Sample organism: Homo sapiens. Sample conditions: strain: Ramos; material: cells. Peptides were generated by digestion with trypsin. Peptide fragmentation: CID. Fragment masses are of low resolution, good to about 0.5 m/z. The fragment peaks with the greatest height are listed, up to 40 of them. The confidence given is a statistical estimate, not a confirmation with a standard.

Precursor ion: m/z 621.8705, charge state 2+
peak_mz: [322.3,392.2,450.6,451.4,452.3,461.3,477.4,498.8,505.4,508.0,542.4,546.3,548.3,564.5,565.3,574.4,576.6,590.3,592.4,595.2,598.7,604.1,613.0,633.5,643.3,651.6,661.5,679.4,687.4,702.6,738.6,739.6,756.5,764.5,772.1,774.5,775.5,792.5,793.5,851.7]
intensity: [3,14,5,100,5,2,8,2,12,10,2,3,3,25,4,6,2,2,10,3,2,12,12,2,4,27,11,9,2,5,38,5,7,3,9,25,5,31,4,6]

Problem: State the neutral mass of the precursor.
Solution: Computed: 1241.726 Da. Method: (m/z − 1.00728) × 2.

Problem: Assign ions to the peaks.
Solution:
* 392.2 = b3
* 451.4 = y1
* 452.3 = y1 13C
* 477.4 = a4
* 505.4 = b4
* 508.0 = y6++
* 564.5 = y2
* 565.3 = y2 13C
* 574.4 = b5-H2O
* 592.4 = b5
* 613.0 = prec-H2O++
* 633.5 = y3-H2O
* 651.6 = y3
* 661.5 = b6-H2O
* 679.4 = b6
* 738.6 = y4
* 739.6 = y4 13C
* 764.5 = a7
* 774.5 = b7-H2O
* 775.5 = b7-H2O 13C
* 792.5 = b7
* 793.5 = b7 13C
* 851.7 = y5

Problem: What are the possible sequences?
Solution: LDYLSSLK[TMTpro], 0.99

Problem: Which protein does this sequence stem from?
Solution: Amino acid transporter heavy chain SLC3A2 (SLC3A2, P08195), residues 248 to 255.

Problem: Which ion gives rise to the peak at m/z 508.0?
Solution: For m/z 508.0, the assignment is y6++: the last 6 residues (YLSSLK), charge 2+.

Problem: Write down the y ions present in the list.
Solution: y1, y2, y3, y4, y5 and y6.

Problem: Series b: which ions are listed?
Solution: b3, b4, b5, b6 and b7.